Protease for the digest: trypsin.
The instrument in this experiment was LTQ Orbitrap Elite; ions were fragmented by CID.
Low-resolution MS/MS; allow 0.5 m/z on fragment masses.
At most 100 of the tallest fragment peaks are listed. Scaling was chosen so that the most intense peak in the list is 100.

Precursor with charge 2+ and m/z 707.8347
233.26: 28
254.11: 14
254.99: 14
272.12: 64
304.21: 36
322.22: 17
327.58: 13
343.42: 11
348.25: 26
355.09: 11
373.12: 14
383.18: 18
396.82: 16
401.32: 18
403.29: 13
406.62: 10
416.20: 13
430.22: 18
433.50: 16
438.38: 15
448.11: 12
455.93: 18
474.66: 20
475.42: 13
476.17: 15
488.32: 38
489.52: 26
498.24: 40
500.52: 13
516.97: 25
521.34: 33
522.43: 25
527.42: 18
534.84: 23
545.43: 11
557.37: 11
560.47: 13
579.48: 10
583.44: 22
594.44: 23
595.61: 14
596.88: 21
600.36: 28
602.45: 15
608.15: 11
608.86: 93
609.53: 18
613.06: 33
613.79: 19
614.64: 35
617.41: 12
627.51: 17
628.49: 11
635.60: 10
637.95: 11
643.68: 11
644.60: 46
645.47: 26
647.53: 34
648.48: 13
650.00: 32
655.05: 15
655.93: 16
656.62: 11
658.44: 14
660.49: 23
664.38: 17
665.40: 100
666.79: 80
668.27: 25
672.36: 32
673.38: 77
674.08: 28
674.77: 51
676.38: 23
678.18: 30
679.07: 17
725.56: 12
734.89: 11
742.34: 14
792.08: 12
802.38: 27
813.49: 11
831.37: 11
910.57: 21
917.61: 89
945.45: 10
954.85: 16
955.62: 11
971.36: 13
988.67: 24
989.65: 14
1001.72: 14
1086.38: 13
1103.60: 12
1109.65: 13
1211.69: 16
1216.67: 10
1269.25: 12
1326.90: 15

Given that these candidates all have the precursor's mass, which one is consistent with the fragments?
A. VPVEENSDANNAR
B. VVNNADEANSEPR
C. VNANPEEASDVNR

Result: B, VVNNADEANSEPR. Totals of matched b and y ions: 7 for A, 15 for B and 1 for C.

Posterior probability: 99%
Ions assigned:
254.11 y2-H2O
272.12 y2
383.18 y3-H2O
401.32 y3
488.32 y4
498.24 b5
602.45 y5
608.86 y11 2+
613.06 b6
658.44 y12 2+
673.38 y6
742.34 b7
802.38 y7
813.49 b8
917.61 y8
1216.67 y11